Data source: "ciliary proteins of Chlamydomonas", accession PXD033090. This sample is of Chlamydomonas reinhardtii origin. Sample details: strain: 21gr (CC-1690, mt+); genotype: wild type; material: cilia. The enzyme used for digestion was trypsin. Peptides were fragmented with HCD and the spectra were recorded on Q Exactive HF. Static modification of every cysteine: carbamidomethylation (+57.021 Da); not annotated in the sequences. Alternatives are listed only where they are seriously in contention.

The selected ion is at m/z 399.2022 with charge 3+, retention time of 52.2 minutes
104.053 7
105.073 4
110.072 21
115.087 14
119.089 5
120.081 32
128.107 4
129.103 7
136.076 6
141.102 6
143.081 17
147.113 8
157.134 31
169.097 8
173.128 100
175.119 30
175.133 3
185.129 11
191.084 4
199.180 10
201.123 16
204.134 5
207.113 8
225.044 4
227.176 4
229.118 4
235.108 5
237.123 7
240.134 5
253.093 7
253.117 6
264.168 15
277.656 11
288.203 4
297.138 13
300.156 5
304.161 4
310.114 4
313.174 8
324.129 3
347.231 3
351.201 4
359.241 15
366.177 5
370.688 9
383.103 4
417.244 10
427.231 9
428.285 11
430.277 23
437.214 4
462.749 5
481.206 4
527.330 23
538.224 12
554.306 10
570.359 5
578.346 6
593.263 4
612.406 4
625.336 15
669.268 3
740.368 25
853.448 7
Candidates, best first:
- DLHDGMPAALR: 99%
PTMs: none; Precursor mass error: +2.7 ppm; Intensity explained: 28%; From protein: Uncharacterized protein (CHLRE_01g052150v5, A0A2K3E846); Position in protein: 325-335; Protein's organism: Chlamydomonas reinhardtii; Observed mass: 1194.585 Da
Annotated peaks:
104.053 7 immonium M
105.073 4 none
110.072 21 immonium H
115.087 14 none
119.089 5 none
120.081 32 none
128.107 4 none
129.103 7 none
136.076 6 none
141.102 6 none
143.081 17 none
147.113 8 none
157.134 31 none
169.097 8 none
173.128 100 none
175.119 30 y(1)
175.133 3 none
185.129 11 none
191.084 4 none
199.180 10 none
201.123 16 a(2)
204.134 5 none
207.113 8 none
225.044 4 none
227.176 4 none
229.118 4 b(2)
235.108 5 none
237.123 7 none
240.134 5 PAA internal
253.093 7 none
253.117 6 none
264.168 15 y(5)^2+
277.656 11 none
288.203 4 y(2)
297.138 13 none
300.156 5 none
304.161 4 none
310.114 4 HDG internal
313.174 8 none
324.129 3 none
347.231 3 none
351.201 4 none
359.241 15 y(3)
366.177 5 b(3)
370.688 9 none
383.103 4 none
417.244 10 none
427.231 9 none
428.285 11 none
430.277 23 y(4)
437.214 4 none
462.749 5 none
481.206 4 b(4)
527.330 23 y(5)
538.224 12 b(5)
554.306 10 none
570.359 5 none
578.346 6 none
593.263 4 none
612.406 4 none
625.336 15 none
669.268 3 b(6)
740.368 25 none
853.448 7 none
Probably co-isolated: SLAAIDAHLER, charge 3, m/z 399.22; its peaks: y(2) (304.161), y(3) (417.244), y(4) (554.306), y(6) (740.368), y(7) (853.448)